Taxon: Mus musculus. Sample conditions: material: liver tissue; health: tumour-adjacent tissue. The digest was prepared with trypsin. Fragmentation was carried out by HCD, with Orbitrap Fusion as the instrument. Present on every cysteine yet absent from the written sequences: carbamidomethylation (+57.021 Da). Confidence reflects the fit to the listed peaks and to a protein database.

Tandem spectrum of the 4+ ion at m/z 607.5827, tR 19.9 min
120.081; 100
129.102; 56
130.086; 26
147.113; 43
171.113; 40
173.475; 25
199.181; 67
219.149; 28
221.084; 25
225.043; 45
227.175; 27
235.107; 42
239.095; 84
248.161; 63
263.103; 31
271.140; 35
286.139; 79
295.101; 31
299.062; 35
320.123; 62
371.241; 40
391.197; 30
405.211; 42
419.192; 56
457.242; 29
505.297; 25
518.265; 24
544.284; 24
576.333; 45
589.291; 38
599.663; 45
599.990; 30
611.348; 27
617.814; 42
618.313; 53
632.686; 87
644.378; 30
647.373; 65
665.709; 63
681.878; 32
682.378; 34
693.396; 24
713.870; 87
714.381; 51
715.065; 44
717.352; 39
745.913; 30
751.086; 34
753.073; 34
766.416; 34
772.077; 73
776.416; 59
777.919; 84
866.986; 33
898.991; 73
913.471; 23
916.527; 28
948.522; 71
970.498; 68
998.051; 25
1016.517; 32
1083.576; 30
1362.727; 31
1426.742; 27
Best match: IGDFVVK[GG]KPM[Oxidation]VLGHEAAGTVTK 90%; else IGDFVVKK[GG]PM[Oxidation]VLGHEAAGTVTK 10%
Modified residues: a diglycine remnant of ubiquitin on K7 and oxidation on M10
Error: +1.0 ppm
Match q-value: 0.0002
Observed mass: 2426.302 Da
Residues whose order the peaks leave open: P9-V11, G18-V20
Assignments, taking the likeliest candidate:
120.081; 100 <F immonium>
129.102; 56 <y1-H2O>
130.086; 26 <y1-NH3>
147.113; 43 <y1>
171.113; 40 <b2>
173.475; 25 <unknown>
199.181; 67 <unknown>
219.149; 28 <unknown>
221.084; 25 <unknown>
225.043; 45 <unknown>
227.175; 27 <unknown>
235.107; 42 <internal DF-CO>
239.095; 84 <unknown>
248.161; 63 <y2>
263.103; 31 <internal DF>
271.140; 35 <unknown>
286.139; 79 <b3>
295.101; 31 <unknown>
299.062; 35 <unknown>
320.123; 62 <internal GDF>
371.241; 40 <internal K[GG]K>
391.197; 30 <unknown>
405.211; 42 <unknown>
419.192; 56 <internal GDFV>
457.242; 29 <y9++>
505.297; 25 <y5>
518.265; 24 <unknown>
544.284; 24 <unknown>
576.333; 45 <y6>
589.291; 38 <unknown>
599.663; 45 <y16+++>
599.990; 30 <unknown>
611.348; 27 <unknown>
617.814; 42 <unknown>
618.313; 53 <unknown>
632.686; 87 <y17+++>
644.378; 30 <unknown>
647.373; 65 <y7>
665.709; 63 <y18+++>
681.878; 32 <unknown>
682.378; 34 <unknown>
693.396; 24 <unknown>
713.870; 87 <y14++>
714.381; 51 <unknown>
715.065; 44 <unknown>
717.352; 39 <unknown>
745.913; 30 <unknown>
751.086; 34 <unknown>
753.073; 34 <y20+++>
766.416; 34 <unknown>
772.077; 73 <y21+++>
776.416; 59 <y8>
777.919; 84 <y15++>
866.986; 33 <y16-CH4SO++>
898.991; 73 <y16++>
913.471; 23 <y9>
916.527; 28 <y17-CH4SO++>
948.522; 71 <y17++>
970.498; 68 <y10>
998.051; 25 <y18++>
1016.517; 32 <unknown>
1083.576; 30 <y11>
1362.727; 31 <unknown>
1426.742; 27 <y14>